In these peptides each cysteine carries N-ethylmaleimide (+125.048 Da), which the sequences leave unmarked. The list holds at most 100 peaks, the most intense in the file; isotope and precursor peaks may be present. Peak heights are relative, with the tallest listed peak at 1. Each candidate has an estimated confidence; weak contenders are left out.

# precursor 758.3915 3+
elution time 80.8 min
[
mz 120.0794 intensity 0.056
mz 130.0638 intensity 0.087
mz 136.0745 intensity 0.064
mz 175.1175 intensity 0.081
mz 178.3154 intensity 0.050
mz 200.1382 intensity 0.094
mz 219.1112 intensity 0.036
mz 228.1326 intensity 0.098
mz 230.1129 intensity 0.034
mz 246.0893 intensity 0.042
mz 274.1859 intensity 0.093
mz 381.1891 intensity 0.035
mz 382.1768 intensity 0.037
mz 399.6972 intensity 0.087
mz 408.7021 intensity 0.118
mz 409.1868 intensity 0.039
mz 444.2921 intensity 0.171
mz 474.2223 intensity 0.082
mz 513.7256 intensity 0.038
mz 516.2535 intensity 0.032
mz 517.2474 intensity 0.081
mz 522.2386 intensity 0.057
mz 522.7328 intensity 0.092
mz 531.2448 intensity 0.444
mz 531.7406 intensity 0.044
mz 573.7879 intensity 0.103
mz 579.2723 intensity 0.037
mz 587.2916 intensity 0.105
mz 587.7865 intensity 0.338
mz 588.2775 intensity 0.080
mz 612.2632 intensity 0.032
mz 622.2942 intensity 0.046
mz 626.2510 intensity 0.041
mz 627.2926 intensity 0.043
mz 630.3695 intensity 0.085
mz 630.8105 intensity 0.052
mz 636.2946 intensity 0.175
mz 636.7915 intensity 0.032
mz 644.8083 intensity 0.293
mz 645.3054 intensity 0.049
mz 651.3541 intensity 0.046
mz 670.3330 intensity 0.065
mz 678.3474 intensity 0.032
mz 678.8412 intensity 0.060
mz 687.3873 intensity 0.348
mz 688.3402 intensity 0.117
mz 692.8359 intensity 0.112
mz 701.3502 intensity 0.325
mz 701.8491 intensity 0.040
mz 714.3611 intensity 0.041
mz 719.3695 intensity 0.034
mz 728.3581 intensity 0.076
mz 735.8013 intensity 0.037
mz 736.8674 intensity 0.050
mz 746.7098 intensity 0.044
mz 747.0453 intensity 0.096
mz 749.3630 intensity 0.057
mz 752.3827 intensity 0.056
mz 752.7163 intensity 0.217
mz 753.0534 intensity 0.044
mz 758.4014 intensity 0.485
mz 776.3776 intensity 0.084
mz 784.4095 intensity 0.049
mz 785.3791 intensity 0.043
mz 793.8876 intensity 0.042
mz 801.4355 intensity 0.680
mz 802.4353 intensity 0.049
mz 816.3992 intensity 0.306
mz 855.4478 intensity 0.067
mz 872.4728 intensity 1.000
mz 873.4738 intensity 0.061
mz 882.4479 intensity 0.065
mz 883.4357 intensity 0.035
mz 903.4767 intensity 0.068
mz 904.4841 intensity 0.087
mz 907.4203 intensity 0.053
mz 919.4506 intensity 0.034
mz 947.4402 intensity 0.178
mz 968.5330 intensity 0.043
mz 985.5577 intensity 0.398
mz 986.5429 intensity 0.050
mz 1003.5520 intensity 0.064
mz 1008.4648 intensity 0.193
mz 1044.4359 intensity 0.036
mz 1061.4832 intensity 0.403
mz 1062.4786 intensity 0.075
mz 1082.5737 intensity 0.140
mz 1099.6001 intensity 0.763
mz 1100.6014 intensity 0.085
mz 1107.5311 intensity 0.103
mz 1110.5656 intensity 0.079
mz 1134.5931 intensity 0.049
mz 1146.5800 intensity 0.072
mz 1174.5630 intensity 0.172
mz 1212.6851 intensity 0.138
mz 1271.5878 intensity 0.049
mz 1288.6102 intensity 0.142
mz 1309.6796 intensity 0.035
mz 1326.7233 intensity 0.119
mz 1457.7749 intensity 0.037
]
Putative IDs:
#1 PRDFATQMNINLANGWGIVR, 99%
Modifications: none; Elemental formula: C100H157N31O28S; Intensity explained: 76%; Bonds covered: 15 of 19; Order not fixed by the main ion series: P1-F4, G17-I18
Explained peaks:
  872.4728 y8
  1099.6001 y10
  801.4355 y7
  531.2448 b9(2+)
  1061.4832 b9
  985.5577 y9
  687.3873 y6
  587.7865 b10(2+)
  701.3502 b12(2+)
  816.3992 b7
  644.8083 b11(2+)
  752.7163 prec-NH3(3+)
  947.4402 b8
  636.2946 b11-NH3(2+)
  1174.5630 b10
  444.2921 y4
  1288.6102 b11
  1082.5737 y10-NH3
  1212.6851 y11
  1326.7233 y12
  408.7021 b7(2+)
  688.3402 b6
  692.8359 b12-NH3(2+)
  587.2916 b5
  228.1326 internal NI
  200.1382 internal NI-CO
  274.1859 y2
  522.7328 b9-NH3(2+)
  399.6972 b7-H2O(2+)
  1100.6014 y10 M+1
  630.3695 y5
  474.2223 b8(2+)
  175.1175 y1
  728.3581 b13-NH3(2+)
  1062.4786 b9 M+1
  855.4478 y8-NH3
  670.3330 b6-H2O
  873.4738 y8 M+1
  522.2386 b9-H2O(2+)
  752.3827 prec-H2O(3+)
  120.0794 F immonium
  736.8674 b13(2+)
  784.4095 y7-NH3
  802.4353 y7 M+1
  1271.5878 b11-NH3
  645.3054 b11(2+) M+1
  753.0534 prec-NH3(3+) M+1
  785.3791 b14-NH3(2+)
  968.5330 y9-NH3
  246.0893 internal MN
  793.8876 b14(2+)
  701.8491 b12(2+) M+1
  1457.7749 y13
  579.2723 b10-NH3(2+)
  219.1112 internal FA
  230.1129 internal TQ
  919.4506 a8
  636.7915 b11-NH3(2+) M+1
  516.2535 b4

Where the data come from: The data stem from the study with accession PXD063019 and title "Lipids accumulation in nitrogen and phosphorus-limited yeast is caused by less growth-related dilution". Species listed for the study: Yarrowia lipolytica and Rhodotorula toruloides. Recorded for this sample: strain: IFO0880; material: cells; method: label-free data-dependent acquisition, Orbitrap Fusion Lumos. Digestion of the proteins employed trypsin. Ions fragmented via HCD.